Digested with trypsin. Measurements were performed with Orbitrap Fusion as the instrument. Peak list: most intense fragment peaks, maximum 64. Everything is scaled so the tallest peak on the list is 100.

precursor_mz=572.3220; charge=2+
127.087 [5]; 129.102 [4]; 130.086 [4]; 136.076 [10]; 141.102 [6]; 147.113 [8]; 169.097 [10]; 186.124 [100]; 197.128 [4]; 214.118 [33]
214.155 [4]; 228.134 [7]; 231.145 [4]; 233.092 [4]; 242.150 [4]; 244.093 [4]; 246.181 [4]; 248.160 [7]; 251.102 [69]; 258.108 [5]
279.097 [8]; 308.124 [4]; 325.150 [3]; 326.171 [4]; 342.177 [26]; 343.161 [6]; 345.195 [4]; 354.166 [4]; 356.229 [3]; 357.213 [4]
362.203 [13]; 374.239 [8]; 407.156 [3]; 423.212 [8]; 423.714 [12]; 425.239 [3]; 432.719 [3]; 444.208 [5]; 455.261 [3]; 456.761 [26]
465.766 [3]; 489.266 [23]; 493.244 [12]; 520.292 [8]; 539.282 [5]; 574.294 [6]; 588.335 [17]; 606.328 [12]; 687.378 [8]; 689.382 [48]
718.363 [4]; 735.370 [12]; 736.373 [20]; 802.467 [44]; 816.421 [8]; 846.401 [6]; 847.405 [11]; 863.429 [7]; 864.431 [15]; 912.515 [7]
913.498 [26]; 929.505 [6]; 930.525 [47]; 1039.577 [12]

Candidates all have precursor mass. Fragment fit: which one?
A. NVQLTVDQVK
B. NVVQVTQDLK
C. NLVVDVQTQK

A, sequence NVQLTVDQVK.

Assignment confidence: 0.99
Fragment matches: 129.102 y1-18, 130.086 y1-17, 147.113 y1, 186.124 a2, 214.118 b2, 214.155 internal QL-28, 228.134 internal VQ, 242.150 internal QL, 244.093 internal DQ, 246.181 y2, 325.150 b3-17, 342.177 b3, 343.161 internal VDQ, 345.195 y6^2, 356.229 y3-18, 357.213 y3-17, 374.239 y3, 444.208 internal TVDQ, 455.261 b4, 456.761 y8-18^2, 465.766 y8^2, 489.266 y4, 539.282 b5-17, 588.335 y5, 689.382 y6, 802.467 y7, 912.515 y8-18, 913.498 y8-17, 930.525 y8